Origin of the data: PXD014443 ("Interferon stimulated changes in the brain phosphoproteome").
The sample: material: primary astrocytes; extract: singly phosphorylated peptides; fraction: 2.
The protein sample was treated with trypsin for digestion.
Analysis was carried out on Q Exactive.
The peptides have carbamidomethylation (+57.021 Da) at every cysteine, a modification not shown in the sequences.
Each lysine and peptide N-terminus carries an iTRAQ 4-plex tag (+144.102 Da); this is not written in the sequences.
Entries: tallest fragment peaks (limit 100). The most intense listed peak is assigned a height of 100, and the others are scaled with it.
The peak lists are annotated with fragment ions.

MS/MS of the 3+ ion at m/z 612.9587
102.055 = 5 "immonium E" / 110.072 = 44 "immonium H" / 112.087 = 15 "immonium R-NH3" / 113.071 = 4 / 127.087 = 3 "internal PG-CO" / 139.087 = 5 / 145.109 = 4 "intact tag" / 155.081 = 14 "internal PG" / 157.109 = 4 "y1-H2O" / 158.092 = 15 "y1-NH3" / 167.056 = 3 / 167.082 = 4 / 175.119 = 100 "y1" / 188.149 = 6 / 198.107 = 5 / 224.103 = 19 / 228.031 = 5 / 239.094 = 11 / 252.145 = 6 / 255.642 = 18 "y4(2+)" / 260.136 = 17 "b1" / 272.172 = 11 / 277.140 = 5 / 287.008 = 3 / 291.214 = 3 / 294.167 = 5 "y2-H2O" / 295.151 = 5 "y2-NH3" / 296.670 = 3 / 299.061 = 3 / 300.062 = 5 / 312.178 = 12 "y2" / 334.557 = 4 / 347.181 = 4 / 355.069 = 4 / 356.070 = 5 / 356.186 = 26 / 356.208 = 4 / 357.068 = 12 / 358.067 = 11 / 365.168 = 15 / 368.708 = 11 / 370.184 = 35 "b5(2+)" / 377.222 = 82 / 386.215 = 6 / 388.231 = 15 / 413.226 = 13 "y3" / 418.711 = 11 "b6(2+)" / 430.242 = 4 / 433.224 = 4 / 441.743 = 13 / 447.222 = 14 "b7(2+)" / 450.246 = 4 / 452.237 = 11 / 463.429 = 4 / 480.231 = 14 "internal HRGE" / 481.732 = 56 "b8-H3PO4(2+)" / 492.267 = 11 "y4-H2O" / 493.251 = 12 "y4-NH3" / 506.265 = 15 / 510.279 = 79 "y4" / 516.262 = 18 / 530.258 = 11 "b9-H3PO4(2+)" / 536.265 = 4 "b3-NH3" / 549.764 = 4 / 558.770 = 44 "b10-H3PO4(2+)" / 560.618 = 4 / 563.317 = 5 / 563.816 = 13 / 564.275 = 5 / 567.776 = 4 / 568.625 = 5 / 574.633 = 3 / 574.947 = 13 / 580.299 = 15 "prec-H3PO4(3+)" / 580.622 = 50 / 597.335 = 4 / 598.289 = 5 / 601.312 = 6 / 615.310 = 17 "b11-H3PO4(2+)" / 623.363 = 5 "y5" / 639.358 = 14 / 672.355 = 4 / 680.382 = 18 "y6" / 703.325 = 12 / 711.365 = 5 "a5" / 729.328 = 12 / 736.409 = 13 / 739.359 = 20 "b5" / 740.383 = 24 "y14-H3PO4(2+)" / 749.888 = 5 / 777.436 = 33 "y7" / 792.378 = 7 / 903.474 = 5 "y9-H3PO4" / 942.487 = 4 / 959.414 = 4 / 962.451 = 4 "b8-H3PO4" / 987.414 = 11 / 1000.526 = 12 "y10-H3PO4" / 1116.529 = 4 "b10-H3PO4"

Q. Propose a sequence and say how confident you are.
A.
1. DHRGEPGS(ph)PGLPTHR	0.99

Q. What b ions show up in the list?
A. b1, b5, b6 and b7.

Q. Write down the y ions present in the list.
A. y1, y2, y3, y4, y5, y6 and y7.

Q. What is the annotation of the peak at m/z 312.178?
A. Peak at m/z 312.178, assigned y2: the last 2 residues (HR), charge 1+.